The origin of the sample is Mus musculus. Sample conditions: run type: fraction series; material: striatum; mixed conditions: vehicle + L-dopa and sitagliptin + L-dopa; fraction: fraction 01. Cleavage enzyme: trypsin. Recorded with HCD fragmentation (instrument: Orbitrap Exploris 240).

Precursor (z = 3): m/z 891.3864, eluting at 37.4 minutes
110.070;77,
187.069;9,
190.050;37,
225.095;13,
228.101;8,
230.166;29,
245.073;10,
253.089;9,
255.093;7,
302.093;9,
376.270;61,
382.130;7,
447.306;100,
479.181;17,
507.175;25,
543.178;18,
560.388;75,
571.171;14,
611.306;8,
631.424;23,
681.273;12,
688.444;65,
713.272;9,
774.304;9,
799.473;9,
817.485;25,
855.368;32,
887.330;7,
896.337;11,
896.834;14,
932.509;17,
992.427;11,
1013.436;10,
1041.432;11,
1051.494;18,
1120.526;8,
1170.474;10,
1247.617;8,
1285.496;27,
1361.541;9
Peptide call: [Acetyl]-M[Oxidation]EDHPVREEEDGEEDEGALAK[TMT6plex]
Assignment confidence: near certain, 99%
Other possibilities: -
Mods: acetylation on the N-terminus, oxidation on M1 and a TMT 6/10/11-plex tag on K21; Calculated monoisotopic mass: 2671.1758 Da; Error: -14.4 ppm; Share of listed intensity explained: 81%; Bonds covered: 10 of 20; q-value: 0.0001; From protein: RILP-like protein 2 (Rilpl2, Q99LE1); Protein positions: 1-21; Organism: Mus musculus; Observed mass: 2671.137 Da
Peaks accounted for:
110.070;77 "imm(H)",
187.069;9 "internal GE",
190.050;37 "b1",
225.095;13 "internal DH-CO",
228.101;8 "n/a",
230.166;29 "intact tag",
245.073;10 "internal ED",
253.089;9 "internal DH",
255.093;7 "b2-CH4SO",
302.093;9 "internal EDG",
376.270;61 "y1",
382.130;7 "internal EDH",
447.306;100 "y2",
479.181;17 "internal EDHP",
507.175;25 "b4-CH4SO",
543.178;18 "a4",
560.388;75 "y3",
571.171;14 "b4",
611.306;8 "internal PVREE",
631.424;23 "y4",
681.273;12 "n/a",
688.444;65 "y5",
713.272;9 "b11++",
774.304;9 "n/a",
799.473;9 "y6-H2O",
817.485;25 "y6",
855.368;32 "n/a",
887.330;7 "n/a",
896.337;11 "n/a",
896.834;14 "n/a",
932.509;17 "y7",
992.427;11 "n/a",
1013.436;10 "n/a",
1041.432;11 "n/a",
1051.494;18 "y17++",
1120.526;8 "n/a",
1170.474;10 "n/a",
1247.617;8 "y10",
1285.496;27 "n/a",
1361.541;9 "b11-CH4SO"